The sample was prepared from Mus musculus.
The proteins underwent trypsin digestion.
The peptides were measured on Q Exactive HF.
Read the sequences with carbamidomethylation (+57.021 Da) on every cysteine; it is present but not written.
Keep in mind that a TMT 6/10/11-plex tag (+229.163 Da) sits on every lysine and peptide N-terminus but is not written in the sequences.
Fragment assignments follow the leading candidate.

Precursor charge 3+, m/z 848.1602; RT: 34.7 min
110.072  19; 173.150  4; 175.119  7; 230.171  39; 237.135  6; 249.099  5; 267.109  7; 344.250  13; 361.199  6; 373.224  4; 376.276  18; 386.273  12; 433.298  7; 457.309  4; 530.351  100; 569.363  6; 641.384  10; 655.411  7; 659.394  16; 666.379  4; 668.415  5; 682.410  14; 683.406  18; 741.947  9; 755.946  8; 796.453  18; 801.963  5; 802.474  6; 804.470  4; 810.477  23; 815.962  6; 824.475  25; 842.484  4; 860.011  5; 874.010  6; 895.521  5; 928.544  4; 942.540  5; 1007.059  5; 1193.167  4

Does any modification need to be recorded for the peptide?
No, nothing to report.

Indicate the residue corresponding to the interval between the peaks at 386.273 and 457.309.
The gap equals 71.036 and corresponds to alanine (A), which has a residue mass of 71.037.

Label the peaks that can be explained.
376.276: y1, 433.298: y2, 530.351: y3, 659.394: y4, 796.453: y5, 895.521: y6, 386.273: b1, 457.309: b2, 683.406: b4, 569.363: b6^2, 682.410: b8^2, 755.946: b9^2, 824.475: b10^2, 874.010: b11^2, 942.540: b12^2, 1007.059: b13^2, 641.384: y4-H2O, 666.379: b4-NH3, 815.962: b10-NH3^2, 655.411: a4, 842.484: precursor-NH3^3, 237.135: internal-HV, 249.099: internal-HE-H2O, 267.109: internal-HE, 110.072: Imm-H, 230.171: intact tag

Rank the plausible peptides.
RAPEPKPEFHVHEPGK [confident]

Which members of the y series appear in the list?
y1, y2, y3, y4, y5 and y6.

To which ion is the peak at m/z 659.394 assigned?
Assignment for m/z 659.394: y4, i.e. the last 4 residues (EPGK), charge 1+.

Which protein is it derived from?
Titin (Ttn, A2ASS6), residues 1947 to 1962.